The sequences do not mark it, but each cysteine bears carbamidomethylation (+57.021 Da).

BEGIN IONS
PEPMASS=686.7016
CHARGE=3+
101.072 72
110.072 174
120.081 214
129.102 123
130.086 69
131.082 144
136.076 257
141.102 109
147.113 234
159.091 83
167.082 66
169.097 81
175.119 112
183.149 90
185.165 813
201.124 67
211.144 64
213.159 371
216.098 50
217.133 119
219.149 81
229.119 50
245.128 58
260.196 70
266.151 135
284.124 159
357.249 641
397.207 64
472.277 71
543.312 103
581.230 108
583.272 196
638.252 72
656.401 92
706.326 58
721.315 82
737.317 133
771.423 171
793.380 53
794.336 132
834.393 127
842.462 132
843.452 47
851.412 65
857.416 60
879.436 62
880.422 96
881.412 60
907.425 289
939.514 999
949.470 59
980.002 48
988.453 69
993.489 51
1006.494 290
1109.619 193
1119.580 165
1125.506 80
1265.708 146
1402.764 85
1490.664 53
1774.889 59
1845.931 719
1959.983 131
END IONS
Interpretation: VLAENEHGVGLPADIADPLK (very high, 99%)
PTMs: none | Calculated monoisotopic mass: 2057.0793 Da | Bond coverage: 16 of 19 | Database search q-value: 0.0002 | Measured neutral mass: 2057.083 Da | Order not fixed by the main ion series: E4-E6, G8-V9
Ions assigned:
ion	m/z
y1	147.113
y2	260.196
y3	357.249
y4	472.277
y5	543.312
y6	656.401
y7	771.423
y8	842.462
y9	939.514
y11	1109.619
y13	1265.708
y14	1402.764
y17	1774.889
y18	1845.931
y19 2+	980.002
b2	213.159
b7	793.380
b9	949.470
b10	1006.494
b11	1119.580
y1-H2O	129.102
y1-NH3	130.086
y17-NH3 2+	879.436
a2	185.165
int. PA-CO	141.102
int. PA	169.097
int. LP-CO	183.149
int. DI-CO	201.124
int. LP	211.144
int. DI	229.119
int. PAD	284.124
int. LPAD	397.207
int. PADIAD	583.272
immonium H	110.072

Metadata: Biological source: Danio rerio. Recorded for this sample: material: larval heads. The protease used was trypsin. For these measurements the instrument was Q Exactive. These are deconvoluted peaks, so an ion of higher charge, the precursor included, can appear at its 1+ m/z.